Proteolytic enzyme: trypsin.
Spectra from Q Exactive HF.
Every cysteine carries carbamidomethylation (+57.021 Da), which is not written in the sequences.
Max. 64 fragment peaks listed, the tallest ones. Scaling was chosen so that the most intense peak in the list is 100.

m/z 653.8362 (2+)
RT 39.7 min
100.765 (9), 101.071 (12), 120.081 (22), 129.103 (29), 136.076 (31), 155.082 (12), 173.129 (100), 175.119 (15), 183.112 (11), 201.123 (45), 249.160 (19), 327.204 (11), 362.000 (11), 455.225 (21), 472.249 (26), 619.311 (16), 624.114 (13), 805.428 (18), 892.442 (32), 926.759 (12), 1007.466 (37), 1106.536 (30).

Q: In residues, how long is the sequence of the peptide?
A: Number of residues: 12.

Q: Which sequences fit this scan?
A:
  TVVDSSVFPAER [99%]

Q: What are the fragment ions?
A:
120.081,immonium F
173.129,a2
175.119,y1
183.112,b2-H2O
201.123,b2
455.225,y4-NH3
472.249,y4
619.311,y5
805.428,y7
892.442,y8
1007.466,y9
1106.536,y10